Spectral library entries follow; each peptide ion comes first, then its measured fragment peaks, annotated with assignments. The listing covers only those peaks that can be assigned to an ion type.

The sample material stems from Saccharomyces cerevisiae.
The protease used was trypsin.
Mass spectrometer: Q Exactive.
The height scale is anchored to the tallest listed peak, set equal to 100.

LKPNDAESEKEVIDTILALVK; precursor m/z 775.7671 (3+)
187.143 [8] (internal TI-CO)
212.102 [15] (internal PN)
215.138 [9] (internal TI)
225.158 [12] (b2-NH3)
242.185 [55] (b2)
246.180 [31] (y2)
327.129 [10] (internal PND)
359.264 [10] (y3)
430.300 [26] (y4)
527.205 [9] (internal PNDAE)
543.386 [26] (y5)
757.506 [15] (y7)
872.538 [35] (y8)
985.625 [40] (y9)
1042.558 [71] (y19(2+))
1043.052 [100] (y19(2+) 13C)
1084.697 [25] (y10)
1213.748 [23] (y11)
Probability: 99%

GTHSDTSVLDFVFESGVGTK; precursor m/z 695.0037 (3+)
147.112 [20] (y1)
305.182 [30] (y3)
461.271 [21] (y5)
548.304 [35] (y6)
668.260 [18] (b7-H2O)
677.345 [46] (y7)
686.271 [16] (b7)
767.329 [29] (b8-H2O)
785.342 [31] (b8)
806.399 [9] (y8-H2O)
824.411 [100] (y8)
923.478 [24] (y9)
1004.478 [23] (y19-H2O(2+))
1013.452 [51] (b10)
1070.547 [14] (y10)
1160.518 [20] (b11)
Probability: 99%

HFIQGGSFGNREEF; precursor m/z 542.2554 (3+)
120.081 [100] (F immonium)
166.086 [17] (y1)
257.139 [14] (a2)
263.641 [5] (b4(2+))
277.117 [4] (y2-H2O)
285.133 [26] (b2)
380.206 [11] (b3-H2O)
398.215 [5] (b3)
526.277 [16] (b4)
583.301 [3] (b5)
614.282 [4] (y11(2+))
640.319 [4] (b6)
694.318 [6] (y5)
709.339 [17] (b7-H2O)
727.351 [15] (b7)
733.321 [6] (y6-H2O)
734.314 [7] (y6-NH3)
751.336 [58] (y6)
898.396 [15] (y7)
985.432 [4] (y8)
Probability: 99%

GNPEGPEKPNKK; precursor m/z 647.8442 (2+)
129.102 [21] (y1-H2O)
130.086 [10] (y1-NH3)
147.113 [17] (y1)
155.045 [8] (b2-NH3)
155.082 [3] (internal GP)
172.071 [18] (b2)
199.107 [25] (internal PE-CO)
212.102 [4] (internal NP)
227.102 [43] (internal PE)
241.130 [3] (a3)
269.124 [6] (b3)
275.207 [6] (y2)
284.123 [20] (internal PEG)
340.197 [9] (internal KPN)
355.196 [6] (internal PEK)
370.172 [3] (a4)
381.140 [9] (b4-NH3)
389.247 [2] (y3)
398.166 [4] (b4)
412.217 [6] (internal GPEK)
438.161 [12] (b5-NH3)
449.260 [16] (y8(2+))
455.188 [4] (b5)
468.292 [5] (y4-H2O)
486.302 [34] (y4)
510.217 [6] (internal PEGPE)
513.781 [3] (y9(2+))
553.303 [11] (y10-H2O(2+))
562.308 [100] (y10(2+))
614.398 [10] (y5)
638.314 [13] (internal PEGPEK)
638.837 [3] (precursor-H2O(2+))
840.492 [23] (y7)
879.503 [3] (y8-H2O)
880.487 [4] (y8-NH3)
897.513 [53] (y8)
1008.553 [4] (y9-H2O)
1009.537 [3] (y9-NH3)
1026.552 [12] (y9)
1123.607 [17] (y10)
1148.557 [3] (b11)
Probability: 99%

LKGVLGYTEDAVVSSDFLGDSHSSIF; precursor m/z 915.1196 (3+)
201.123 [26] (internal SI)
225.098 [11] (internal SH)
279.170 [20] (y2)
346.124 [11] (internal TED)
389.168 [8] (internal VSSD)
398.276 [10] (b4)
417.161 [8] (internal TEDA)
511.358 [9] (b5)
590.290 [21] (y5)
656.297 [9] (y12(2+))
677.325 [23] (y6)
731.441 [34] (b7)
831.365 [28] (y8-H2O)
849.373 [90] (y8)
944.451 [18] (y9-H2O)
962.463 [24] (y9)
1076.563 [22] (b10)
1109.528 [24] (y10)
1147.598 [74] (b11)
1224.568 [27] (y11)
1246.667 [100] (b12)
1311.600 [20] (y12)
1398.615 [43] (y13)
1497.693 [28] (y14)
Probability: 99%